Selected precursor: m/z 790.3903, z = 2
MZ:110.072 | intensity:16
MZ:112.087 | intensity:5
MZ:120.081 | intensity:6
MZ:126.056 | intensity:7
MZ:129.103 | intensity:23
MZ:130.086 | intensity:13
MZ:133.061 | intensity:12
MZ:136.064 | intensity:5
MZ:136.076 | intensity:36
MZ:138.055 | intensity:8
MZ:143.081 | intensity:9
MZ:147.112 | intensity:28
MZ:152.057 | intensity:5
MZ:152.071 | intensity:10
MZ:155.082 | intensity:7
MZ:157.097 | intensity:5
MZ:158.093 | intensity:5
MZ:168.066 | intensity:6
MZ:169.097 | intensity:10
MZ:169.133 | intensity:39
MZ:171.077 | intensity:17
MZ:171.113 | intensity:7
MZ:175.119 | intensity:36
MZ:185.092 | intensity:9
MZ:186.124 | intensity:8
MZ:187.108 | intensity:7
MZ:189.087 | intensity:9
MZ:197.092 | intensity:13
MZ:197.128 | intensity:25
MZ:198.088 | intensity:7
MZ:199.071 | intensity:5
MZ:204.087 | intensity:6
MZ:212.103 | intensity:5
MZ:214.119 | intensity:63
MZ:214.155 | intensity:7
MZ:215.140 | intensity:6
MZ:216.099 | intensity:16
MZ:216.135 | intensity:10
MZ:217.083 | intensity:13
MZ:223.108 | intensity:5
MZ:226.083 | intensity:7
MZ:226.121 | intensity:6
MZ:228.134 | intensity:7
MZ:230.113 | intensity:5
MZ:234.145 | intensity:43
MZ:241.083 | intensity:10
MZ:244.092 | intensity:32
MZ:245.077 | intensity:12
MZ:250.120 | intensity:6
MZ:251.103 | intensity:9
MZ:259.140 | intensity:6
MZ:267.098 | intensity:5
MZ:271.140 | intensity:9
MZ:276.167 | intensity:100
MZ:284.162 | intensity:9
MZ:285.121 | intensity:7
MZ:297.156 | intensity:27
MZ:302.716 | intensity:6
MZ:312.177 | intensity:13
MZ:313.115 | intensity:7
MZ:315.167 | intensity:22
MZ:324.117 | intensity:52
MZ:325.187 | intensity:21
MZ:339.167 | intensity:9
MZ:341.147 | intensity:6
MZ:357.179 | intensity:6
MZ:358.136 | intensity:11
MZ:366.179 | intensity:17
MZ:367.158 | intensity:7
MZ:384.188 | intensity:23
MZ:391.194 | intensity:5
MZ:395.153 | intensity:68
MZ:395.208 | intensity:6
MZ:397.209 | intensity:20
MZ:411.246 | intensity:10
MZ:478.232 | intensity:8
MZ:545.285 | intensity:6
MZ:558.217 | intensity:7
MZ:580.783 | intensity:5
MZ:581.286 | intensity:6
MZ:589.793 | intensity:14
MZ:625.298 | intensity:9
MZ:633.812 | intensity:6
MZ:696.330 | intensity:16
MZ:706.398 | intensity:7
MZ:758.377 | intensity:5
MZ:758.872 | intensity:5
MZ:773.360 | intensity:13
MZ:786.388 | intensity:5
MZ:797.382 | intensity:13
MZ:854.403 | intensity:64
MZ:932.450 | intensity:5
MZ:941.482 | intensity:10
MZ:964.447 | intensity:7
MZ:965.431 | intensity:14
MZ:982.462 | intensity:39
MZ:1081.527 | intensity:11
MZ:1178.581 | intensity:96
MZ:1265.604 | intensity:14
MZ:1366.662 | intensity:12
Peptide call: VNTSPVQGTAFSDTR
P(correct): 0.99
Modified residues: none | Elemental formula: C66H106N20O25 | Calculated mass: 1578.7638 Da | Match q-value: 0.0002 | Neutral mass: 1578.766 Da
Assigned peaks: y1 (175.119) | y2 (276.167) | y3 (391.194) | y4 (478.232) | y5 (625.298) | y6 (696.330) | y7 (797.382) | y8 (854.403) | y9 (982.462) | y10 (1081.527) | y11 (1178.581) | y11²⁺ (589.793) | y12 (1265.604) | y13 (1366.662) | b2 (214.119) | b3 (315.167) | y1-NH3 (158.093) | y2-NH3 (259.140) | y9-H2O (964.447) | y9-NH3 (965.431) | y11-H2O²⁺ (580.783) | b2-NH3 (197.092) | b3-H2O (297.156) | b4-H2O (384.188) | b6-NH3 (581.286) | a2 (186.124) | int(SP-CO) (157.097) | int(PV-CO) (169.133) | int(TS-H2O) (171.077) | int(SP) (185.092) | int(TS) (189.087) | int(PV) (197.128) | int(NT-H2O) (198.088) | int(DT-H2O) (199.071) | int(GTA-H2O) (212.103) | int(NT) (216.099) | int(DT) (217.083) | int(VQ) (228.134) | int(GTA) (230.113) | int(SPV) (284.162) | int(PVQ) (325.187) | imm R-NH3 (112.087) | imm F (120.081)

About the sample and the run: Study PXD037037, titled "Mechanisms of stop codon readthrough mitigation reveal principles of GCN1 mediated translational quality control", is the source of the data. Organisms in this study: Caenorhabditis elegans and Homo sapiens. Digestion of the proteins employed trypsin. Instrument: Q Exactive HF, HCD.